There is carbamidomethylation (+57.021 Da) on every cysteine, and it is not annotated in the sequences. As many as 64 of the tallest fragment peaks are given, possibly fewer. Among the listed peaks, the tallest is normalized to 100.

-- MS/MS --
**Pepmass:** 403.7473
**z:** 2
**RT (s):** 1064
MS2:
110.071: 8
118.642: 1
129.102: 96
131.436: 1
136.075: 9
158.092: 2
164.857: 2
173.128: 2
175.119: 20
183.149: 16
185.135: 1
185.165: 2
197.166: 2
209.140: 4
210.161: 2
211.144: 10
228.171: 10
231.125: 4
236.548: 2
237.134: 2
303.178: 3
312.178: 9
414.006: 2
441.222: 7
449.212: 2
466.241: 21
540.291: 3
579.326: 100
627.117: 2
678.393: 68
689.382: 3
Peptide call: KVLYQR
Posterior probability: 0.99
PTMs: none
Elemental formula: C37H63N11O9
Calculated mass: 805.4810 Da
From protein: Ribosome quality control complex subunit TCF25 (TCF25, Q9BQ70)
Position in protein: 545-550
Organism: Homo sapiens
Precursor neutral mass: 805.480 Da
Order not fixed by the main ion series: none
Ions assigned: imm. Y at 136.075, y(1)-NH3 at 158.092, y(1) at 175.119, b(2)-H2O at 210.161, b(2)-NH3 at 211.144, b(2) at 228.171, y(2) at 303.178, y(3)-NH3 at 449.212, y(3) at 466.241, y(4) at 579.326, y(5) at 678.393

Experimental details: The sample originates from Homo sapiens. Enzymatic digestion was performed using trypsin. Ion dissociation was performed by HCD.